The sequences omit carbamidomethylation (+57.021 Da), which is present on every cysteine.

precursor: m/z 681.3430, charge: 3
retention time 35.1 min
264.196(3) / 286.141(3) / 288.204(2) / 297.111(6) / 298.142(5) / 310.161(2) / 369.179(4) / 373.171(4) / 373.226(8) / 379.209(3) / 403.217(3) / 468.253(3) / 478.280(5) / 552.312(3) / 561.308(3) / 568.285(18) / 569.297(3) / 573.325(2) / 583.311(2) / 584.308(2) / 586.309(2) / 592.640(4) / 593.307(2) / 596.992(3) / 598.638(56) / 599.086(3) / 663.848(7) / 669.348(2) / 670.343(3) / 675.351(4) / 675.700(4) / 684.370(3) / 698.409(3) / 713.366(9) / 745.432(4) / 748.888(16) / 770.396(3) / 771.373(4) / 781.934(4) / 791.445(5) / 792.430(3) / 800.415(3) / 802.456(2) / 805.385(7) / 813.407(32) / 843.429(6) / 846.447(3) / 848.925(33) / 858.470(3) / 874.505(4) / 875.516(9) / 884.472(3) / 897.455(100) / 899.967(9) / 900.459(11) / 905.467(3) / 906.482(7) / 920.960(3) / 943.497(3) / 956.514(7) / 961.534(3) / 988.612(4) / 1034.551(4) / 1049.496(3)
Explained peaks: none made
Best match: no reliable match
Neutral mass: 2041.007 Da

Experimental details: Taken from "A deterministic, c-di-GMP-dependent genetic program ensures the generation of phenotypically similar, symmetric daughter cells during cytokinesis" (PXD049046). The origin of the sample is Myxococcus xanthus. Recorded for this sample: material: cells; treatment: biotin 100 µM and cephalexin 35 µg/ml; time: 4 h; medium: 1% CTT liquid medium; extract: streptavidin enrichment of biotinylated proteins, on-bead tryptic digest. Peptides were produced with trypsin as the protease. Data were collected with HCD fragmentation on Orbitrap Exploris 480.